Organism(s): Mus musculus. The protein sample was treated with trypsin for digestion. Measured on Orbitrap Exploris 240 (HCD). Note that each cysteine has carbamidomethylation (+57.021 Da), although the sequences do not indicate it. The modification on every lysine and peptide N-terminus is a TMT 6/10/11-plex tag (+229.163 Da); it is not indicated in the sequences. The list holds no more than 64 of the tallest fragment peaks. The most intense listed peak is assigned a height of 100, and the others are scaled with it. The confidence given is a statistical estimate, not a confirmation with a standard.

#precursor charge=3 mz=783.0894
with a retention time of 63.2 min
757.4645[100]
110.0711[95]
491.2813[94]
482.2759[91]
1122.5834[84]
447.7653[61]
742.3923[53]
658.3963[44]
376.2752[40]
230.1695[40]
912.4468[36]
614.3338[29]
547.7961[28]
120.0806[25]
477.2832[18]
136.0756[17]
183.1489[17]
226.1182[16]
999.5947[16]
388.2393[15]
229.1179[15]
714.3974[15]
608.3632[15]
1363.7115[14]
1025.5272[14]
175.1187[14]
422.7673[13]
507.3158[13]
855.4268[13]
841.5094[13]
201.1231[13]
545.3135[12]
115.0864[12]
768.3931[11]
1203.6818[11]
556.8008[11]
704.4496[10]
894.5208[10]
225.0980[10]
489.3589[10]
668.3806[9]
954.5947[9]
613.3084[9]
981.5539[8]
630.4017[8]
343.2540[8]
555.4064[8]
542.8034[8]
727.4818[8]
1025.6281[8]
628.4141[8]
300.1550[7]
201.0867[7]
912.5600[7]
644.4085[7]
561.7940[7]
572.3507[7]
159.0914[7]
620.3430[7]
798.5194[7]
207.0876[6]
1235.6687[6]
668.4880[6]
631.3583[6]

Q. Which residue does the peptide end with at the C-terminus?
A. It is lysine (K).

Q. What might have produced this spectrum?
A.
1. DISLVHSMIPLGSCTMK, confident, 98%

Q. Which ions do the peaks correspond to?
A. y(1) at 376.2752 | y(2) at 507.3158 | y(3) at 608.3632 | y(4) at 768.3931 | y(5) at 855.4268 | y(6) at 912.4468 | y(7) at 1025.5272 | y(8) at 1122.5834 | y(8) 2+ at 561.7940 | y(9) at 1235.6687 | b(3) at 545.3135 | b(4) at 658.3963 | b(5) at 757.4645 | b(6) at 894.5208 | b(6) 2+ at 447.7653 | b(7) at 981.5539 | b(7) 2+ at 491.2813 | b(8) 2+ at 556.8008 | b(7)-H2O 2+ at 482.2759 | b(8)-H2O 2+ at 547.7961 | a(4) at 630.4017 | int IS at 201.1231 | int HS-H2O at 207.0876 | int HS at 225.0980 | Imm-H at 110.0711 | tag ion at 230.1695